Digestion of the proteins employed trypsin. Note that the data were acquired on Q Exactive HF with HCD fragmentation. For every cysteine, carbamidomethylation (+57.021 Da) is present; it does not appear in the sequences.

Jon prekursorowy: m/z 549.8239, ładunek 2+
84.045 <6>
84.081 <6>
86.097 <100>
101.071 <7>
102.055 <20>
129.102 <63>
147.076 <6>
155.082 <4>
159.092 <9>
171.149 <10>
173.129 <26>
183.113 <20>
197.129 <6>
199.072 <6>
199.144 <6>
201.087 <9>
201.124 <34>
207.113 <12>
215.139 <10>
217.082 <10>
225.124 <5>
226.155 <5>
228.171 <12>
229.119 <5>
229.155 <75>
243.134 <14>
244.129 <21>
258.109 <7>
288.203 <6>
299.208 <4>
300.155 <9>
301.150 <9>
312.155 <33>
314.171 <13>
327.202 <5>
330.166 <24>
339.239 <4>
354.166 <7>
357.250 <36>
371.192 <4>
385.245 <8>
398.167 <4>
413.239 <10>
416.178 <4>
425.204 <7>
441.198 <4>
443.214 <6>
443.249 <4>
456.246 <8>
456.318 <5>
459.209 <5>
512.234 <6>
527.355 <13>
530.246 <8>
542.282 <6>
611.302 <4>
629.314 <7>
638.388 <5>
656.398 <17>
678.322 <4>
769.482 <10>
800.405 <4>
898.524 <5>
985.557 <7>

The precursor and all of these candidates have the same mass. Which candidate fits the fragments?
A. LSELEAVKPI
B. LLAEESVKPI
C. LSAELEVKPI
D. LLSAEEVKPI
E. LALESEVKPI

Answer: A
A count of matched b and y ions gives 12 for A, 4 for B, 6 for C, 5 for D and 4 for E.

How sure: 99%
Fragment annotation: y2 (229.155); y3 (357.250); y4 (456.318); y5 (527.355); y6 (656.398); y7 (769.482); y7 2+ (385.245); y8 (898.524); y9 (985.557); b2 (201.124); b3 (330.166); b4 (443.249); y3-H2O (339.239); y6-H2O (638.388); b2-H2O (183.113); b3-H2O (312.155); a2 (173.129); SE-H2O internal (199.072); EA internal (201.087); EL-CO internal (215.139); SE internal (217.082); EL-H2O internal (225.124); KP internal (226.155); VK internal (228.171); EL internal (243.134); AVK internal (299.208); EAV internal (300.155); LEA internal (314.171); LEAV internal (413.239); ELEA internal (443.214); SELE internal (459.209); imm(E-H2O) (84.045); imm(K-NH3) (84.081); imm(L/I) (86.097); imm(E) (102.055)